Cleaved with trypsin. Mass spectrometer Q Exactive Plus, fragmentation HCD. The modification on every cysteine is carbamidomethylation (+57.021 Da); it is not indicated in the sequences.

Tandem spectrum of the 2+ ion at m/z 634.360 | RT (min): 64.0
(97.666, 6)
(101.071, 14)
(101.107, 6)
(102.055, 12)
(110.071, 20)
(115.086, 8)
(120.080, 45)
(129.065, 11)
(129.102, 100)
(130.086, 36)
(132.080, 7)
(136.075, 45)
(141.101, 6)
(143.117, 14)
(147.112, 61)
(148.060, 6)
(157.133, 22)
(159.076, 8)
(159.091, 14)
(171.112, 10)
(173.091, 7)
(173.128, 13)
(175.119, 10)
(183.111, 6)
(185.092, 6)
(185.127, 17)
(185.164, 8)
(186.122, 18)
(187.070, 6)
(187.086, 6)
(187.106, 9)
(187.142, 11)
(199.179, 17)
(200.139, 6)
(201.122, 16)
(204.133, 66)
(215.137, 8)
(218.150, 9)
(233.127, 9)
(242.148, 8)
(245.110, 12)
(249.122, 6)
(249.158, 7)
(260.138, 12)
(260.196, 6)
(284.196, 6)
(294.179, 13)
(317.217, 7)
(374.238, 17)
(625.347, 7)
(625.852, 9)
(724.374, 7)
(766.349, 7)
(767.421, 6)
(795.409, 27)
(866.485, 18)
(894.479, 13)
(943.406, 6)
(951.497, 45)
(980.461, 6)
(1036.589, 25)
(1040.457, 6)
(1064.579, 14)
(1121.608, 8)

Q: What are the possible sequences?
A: RTFVYGAVGIGK
Estimated probability: 99%

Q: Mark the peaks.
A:
y1+ +K	147.112
y2+ +G	204.133
y3+ +I	317.217
y4+ +G	374.238
b6+	724.374
b7+ +A	795.409
b8+ +V	894.479
b9+ +G	951.497
b10+ +I	1064.579
b11+ +G	1121.608
y1-H2O+	129.102
y1-NH3+	130.086
y2-H2O+	186.122
y2-NH3+	187.106
a7+	767.421
a8+	866.485
a10+	1036.589
p-H2O++	625.347
int. GA-CO	101.071
int. GA	129.065
int. AV-CO	143.117
int. AV	171.112
int. TF	249.122
imm K	101.107
imm F	120.080
imm Y	136.075
p-H2O++ M+1	625.852

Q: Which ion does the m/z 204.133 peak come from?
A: The ion observed at m/z 204.133 is y2+. It represents the last 2 residues (GK), charge 1+.